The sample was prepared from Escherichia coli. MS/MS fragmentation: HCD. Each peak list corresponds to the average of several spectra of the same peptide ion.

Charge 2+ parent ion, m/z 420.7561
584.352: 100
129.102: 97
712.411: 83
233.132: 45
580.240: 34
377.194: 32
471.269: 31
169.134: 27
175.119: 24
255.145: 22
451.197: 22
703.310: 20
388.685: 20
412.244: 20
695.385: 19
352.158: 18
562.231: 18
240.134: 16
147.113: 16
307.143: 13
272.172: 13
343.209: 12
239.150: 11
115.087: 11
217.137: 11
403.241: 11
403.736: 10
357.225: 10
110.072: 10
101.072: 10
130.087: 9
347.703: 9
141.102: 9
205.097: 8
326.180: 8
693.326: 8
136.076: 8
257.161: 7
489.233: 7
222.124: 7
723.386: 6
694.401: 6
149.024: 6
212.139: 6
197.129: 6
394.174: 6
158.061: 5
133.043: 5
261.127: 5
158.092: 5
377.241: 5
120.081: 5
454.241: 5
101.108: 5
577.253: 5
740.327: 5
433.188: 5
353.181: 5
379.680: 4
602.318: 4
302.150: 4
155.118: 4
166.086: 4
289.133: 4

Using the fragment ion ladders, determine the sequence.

With m/z 420.7561 and charge 2+, the precursor has a neutral mass of 839.498 Da.

y series, C-terminal end first, starting from the mass of water plus a proton (19.018):
y1 175.119: +156.101 = R
y2 272.172: +97.053 = P
y3 343.209: +71.037 = A
y4 471.269: +128.060 = Q
y5 584.352: +113.083 = L/I
y6 712.411: +128.059 = Q
What remains between the final y ion and the whole peptide (MH+)? 128.09 = K

Match: KQLQAPR, calculated mass 839.498 Da. Note that the steps do not separate L from I.

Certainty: almost certain, 99%
Annotated peaks: 101.072 immonium Q, 101.108 a1+, 158.092 y1-NH3+, 175.119 y1+, 239.150 b2-H2O+, 240.134 b2-NH3+, 255.145 y2-NH3+, 257.161 b2+, 272.172 y2+, 326.180 y3-NH3+, 343.209 y3+, 412.244 precursor-NH3++, 454.241 y4-NH3+, 471.269 y4+, 584.352 y5+, 695.385 y6-NH3+, 712.411 y6+